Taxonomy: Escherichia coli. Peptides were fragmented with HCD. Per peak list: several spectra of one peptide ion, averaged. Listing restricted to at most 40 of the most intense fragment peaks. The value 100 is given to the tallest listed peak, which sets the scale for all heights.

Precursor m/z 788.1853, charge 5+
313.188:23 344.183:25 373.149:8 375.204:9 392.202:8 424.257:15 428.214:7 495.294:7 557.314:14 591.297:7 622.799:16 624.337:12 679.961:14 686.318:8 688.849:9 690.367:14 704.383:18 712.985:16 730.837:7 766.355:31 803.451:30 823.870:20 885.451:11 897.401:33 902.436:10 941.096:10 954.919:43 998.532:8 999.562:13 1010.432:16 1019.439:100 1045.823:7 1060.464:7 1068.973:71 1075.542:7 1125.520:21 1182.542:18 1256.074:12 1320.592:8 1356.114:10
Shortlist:
#1 IAQMIFVPVVQAEFNLVEDFDATDRGEGGFGHSGRQ, probability 99%
Modified residues: none | Formula: C174H262N48O55S | Monoisotopic mass: 3935.8901 Da | Bond coverage: 17 of 35 | Taxon: Escherichia coli | Order not shown by the fragments: I1-Q3, M4-I5, P8-Q11, T23-D24, R25-Q36
Ion assignments: 1019.439 (y_19^2), 1068.973 (y_20^2), 954.919 (y_18^2), 897.401 (y_17^2), 766.355 (y_15^2), 803.451 (b_7), 313.188 (b_3), 1125.520 (y_21^2), 823.870 (y_16^2), 1182.542 (y_22^2), 704.383 (b_6), 712.985 (y_20^3), 1010.432 (y_19-18^2), 622.799 (y_12^2), 424.257 (PVVQ internal), 557.314 (b_5), 679.961 (y_19^3), 1256.074 (y_23^2), 624.337 (PVVQAE internal), 1356.114 (y_25^2), 375.204 (FNL internal), 1320.592 (y_24^2), 392.202 (MIF internal), 495.294 (PVVQA internal), 730.837 (y_14^2), 428.214 (VQAE internal), 1060.464 (y_20-17^2)